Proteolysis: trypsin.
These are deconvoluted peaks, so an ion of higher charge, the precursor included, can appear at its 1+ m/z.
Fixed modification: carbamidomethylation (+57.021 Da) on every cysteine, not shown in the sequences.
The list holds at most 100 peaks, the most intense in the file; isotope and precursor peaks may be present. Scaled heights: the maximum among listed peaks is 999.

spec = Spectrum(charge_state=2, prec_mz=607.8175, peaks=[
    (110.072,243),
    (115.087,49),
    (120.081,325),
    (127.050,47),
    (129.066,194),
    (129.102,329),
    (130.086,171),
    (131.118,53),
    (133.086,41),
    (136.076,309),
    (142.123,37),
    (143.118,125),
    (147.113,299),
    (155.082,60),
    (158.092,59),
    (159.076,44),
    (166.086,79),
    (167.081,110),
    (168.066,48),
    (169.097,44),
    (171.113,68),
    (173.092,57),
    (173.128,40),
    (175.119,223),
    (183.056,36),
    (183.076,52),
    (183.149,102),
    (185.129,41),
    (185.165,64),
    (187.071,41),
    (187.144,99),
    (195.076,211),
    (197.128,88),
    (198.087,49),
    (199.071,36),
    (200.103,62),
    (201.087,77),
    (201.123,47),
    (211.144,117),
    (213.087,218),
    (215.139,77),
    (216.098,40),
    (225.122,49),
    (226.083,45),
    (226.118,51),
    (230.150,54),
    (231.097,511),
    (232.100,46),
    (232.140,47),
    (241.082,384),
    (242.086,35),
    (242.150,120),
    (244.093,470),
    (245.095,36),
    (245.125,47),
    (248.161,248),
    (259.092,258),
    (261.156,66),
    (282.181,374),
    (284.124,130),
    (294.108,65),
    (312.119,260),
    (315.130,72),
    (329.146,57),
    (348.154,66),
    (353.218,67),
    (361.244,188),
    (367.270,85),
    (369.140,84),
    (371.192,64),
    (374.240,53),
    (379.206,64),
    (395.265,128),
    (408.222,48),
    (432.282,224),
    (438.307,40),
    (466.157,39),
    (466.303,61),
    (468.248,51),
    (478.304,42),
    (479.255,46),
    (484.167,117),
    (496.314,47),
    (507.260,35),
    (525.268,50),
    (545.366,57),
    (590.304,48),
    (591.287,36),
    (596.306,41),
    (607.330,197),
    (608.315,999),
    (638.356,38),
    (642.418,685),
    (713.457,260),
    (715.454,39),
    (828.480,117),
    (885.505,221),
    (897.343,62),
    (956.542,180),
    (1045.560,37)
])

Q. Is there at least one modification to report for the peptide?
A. None.

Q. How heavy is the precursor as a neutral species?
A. (m/z − 1.00728) × 2 = 1213.620 Da.

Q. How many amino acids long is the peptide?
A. The peptide has 12 residues.

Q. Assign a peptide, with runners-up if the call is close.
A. EEAGDAPLALTK, probability 0.99

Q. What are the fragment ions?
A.
m/z 147.113: y1+
m/z 248.161: y2+
m/z 361.244: y3+
m/z 432.282: y4+
m/z 545.366: y5+
m/z 642.418: y6+
m/z 713.457: y7+
m/z 828.480: y8+
m/z 885.505: y9+
m/z 956.542: y10+
m/z 259.092: b2+
m/z 129.102: y1-H2O+
m/z 130.086: y1-NH3+
m/z 230.150: y2-H2O+
m/z 241.082: b2-H2O+
m/z 312.119: b3-H2O+
m/z 369.140: b4-H2O+
m/z 484.167: b5-H2O+
m/z 231.097: a2+
m/z 244.093: int. AGD
m/z 282.181: int. APL
m/z 284.124: int. DAP
m/z 315.130: int. AGDA
m/z 353.218: int. APLA
m/z 395.265: int. PLAL
m/z 496.314: int. PLALT
m/z 232.100: a2+ iso1
m/z 242.086: b2-H2O+ iso1
m/z 245.095: int. AGD iso1

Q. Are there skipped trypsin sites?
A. Count: 0.

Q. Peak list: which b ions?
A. b2.

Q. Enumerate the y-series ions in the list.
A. y1, y2, y3, y4, y5, y6, y7, y8, y9 and y10.

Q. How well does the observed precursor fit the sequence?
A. m/z calculated: 607.8168. Resulting error: +1.2 ppm.